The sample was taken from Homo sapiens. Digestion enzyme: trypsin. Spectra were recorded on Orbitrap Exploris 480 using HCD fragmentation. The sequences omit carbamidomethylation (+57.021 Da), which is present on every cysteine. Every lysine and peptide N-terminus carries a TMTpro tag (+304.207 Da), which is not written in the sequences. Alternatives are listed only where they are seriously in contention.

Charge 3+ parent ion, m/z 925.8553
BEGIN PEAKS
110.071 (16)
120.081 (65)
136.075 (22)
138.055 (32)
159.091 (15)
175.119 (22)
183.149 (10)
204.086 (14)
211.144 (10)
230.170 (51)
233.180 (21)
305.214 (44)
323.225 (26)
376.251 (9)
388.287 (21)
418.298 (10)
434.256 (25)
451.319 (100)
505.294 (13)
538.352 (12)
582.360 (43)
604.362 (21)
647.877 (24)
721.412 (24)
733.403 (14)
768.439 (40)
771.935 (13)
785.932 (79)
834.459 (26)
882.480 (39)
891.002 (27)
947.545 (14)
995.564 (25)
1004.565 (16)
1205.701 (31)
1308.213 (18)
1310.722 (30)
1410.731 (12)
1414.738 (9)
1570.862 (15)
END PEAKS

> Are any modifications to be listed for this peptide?
Negative.

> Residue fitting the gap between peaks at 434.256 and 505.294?
gap=71.038; residue=alanine (A); residue mass=71.037

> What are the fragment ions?
m/z 451.319: y1+ +K
m/z 582.360: y2+ +M
m/z 768.439: y3+ +W
m/z 882.480: y4+ +N
m/z 995.564: y5+ +L
m/z 1205.701: y7+ +PL
m/z 434.256: b1+ +E
m/z 505.294: b2+ +A
m/z 604.362: b3+ +V
m/z 733.403: b4+ +E
m/z 647.877: b6++ +KE
m/z 721.412: b7++ +F
m/z 1570.862: b8+ +E
m/z 785.932: b8++
m/z 834.459: b9++ +P
m/z 891.002: b10++ +L
m/z 947.545: b11++ +L
m/z 1004.565: b12++ +N
m/z 183.149: int(PL-CO)
m/z 211.144: int(PL)
m/z 120.081: imm(F)
m/z 159.091: imm(W)
m/z 305.214: whole tag

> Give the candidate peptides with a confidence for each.
EAVEKEFEPLLNWMK
Confidence: secure

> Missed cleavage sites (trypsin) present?
1, namely after K5.

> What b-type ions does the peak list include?
b1, b2, b3, b4, b6, b7, b8, b9, b10, b11 and b12.

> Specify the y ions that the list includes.
y1, y2, y3, y4, y5 and y7.

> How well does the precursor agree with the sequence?
The error is -2.1 ppm, given a calculated m/z of 925.8572.